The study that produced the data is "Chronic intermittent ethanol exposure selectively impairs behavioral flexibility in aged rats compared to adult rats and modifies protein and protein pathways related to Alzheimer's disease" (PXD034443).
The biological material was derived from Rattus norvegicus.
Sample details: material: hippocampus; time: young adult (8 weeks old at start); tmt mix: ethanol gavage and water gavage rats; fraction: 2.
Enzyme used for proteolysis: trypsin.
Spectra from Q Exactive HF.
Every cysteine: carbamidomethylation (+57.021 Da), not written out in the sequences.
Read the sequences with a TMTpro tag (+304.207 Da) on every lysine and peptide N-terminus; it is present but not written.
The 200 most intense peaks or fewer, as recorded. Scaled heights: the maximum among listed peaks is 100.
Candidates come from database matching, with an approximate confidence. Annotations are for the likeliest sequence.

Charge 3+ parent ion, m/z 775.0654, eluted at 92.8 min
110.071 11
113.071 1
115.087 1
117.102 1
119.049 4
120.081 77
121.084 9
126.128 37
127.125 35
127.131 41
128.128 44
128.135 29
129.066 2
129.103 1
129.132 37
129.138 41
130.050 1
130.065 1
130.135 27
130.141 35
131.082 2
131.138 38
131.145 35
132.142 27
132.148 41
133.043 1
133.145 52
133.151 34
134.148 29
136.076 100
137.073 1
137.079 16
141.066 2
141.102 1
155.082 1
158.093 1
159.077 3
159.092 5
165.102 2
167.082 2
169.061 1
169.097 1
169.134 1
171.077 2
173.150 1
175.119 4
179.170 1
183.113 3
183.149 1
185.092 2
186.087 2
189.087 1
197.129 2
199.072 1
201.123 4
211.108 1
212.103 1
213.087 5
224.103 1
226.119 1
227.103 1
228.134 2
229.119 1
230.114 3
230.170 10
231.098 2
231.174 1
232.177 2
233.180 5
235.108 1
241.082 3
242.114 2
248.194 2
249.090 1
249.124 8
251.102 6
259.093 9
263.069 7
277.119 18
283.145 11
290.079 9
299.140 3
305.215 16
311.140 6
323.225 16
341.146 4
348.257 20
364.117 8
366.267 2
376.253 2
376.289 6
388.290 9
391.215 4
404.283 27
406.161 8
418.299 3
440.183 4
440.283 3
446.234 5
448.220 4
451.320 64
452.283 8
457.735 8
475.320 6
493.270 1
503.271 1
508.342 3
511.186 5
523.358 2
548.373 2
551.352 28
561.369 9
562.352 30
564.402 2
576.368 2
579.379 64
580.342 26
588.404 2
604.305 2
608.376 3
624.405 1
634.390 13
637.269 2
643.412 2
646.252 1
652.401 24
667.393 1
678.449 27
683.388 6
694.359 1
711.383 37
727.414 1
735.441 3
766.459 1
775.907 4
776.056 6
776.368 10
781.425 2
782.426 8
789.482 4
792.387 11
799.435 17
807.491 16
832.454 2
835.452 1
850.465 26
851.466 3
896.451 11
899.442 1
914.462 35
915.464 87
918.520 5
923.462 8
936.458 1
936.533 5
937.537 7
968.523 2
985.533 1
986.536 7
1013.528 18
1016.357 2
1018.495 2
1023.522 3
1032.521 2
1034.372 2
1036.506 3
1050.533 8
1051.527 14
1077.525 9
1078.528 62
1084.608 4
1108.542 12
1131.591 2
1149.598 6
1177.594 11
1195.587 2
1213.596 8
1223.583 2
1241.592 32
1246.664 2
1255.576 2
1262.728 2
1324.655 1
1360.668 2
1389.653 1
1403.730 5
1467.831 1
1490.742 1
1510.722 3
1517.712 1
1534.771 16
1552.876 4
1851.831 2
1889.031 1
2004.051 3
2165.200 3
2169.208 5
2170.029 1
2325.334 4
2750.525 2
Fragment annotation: 136.076 immonium Y, 120.081 immonium F, 451.320 y1, 579.379 y2, 133.145 reporter, 128.128 reporter, 129.138 reporter, 132.148 reporter, 127.131 reporter, 131.138 reporter, 126.128 reporter, 129.132 reporter, 914.462 b5, 130.141 reporter, 127.125 reporter, 131.145 reporter, 133.151 reporter, 562.352 y2-17, 134.148 reporter, 128.135 reporter, 551.352 b2, 678.449 y3, 404.283 b1, 132.142 reporter, 130.135 reporter, 850.465 b5-64, 652.401 b3, 277.119 FE internal, 1013.528 b6-64, 799.435 b4, 807.491 y4, 137.079 immonium Y+i, 305.215 whole tag, 634.390 b3-18, 896.451 b5-18, 283.145 YF-28 internal, 561.369 y2-18, 1077.525 b6, 121.084 immonium F+i, 259.093 EE internal, 249.124 FT internal, 364.117 TM[Oxidation]D internal, 406.161 FEE internal, 263.069 M[Oxidation]D internal, 376.289 a1, 311.140 YF internal, 936.533 y5, 918.520 y5-18, 511.186 FTM[Oxidation]D internal, 440.183 YFE internal, 789.482 y4-18, 201.123 EV-28 internal, 241.082 EE-18 internal, 851.466 b5-64+i, 735.441 b4-64, 1246.664 y7, 228.134 VQ internal, 523.358 a2, 781.425 b4-18, 231.098 EE-28 internal, 249.090 TM[Oxidation] internal, 624.405 a3, 229.119 EV internal, 211.108 EV-18 internal
Match: VFTM[Oxidation]DYYFEEVQK (confident, 99%)
Modifications: oxidation on M4
Precursor error: +0.2 ppm
Matched intensity: 66%
Backbone bonds with an ion: 11 of 12
Neutral mass: 2322.174 Da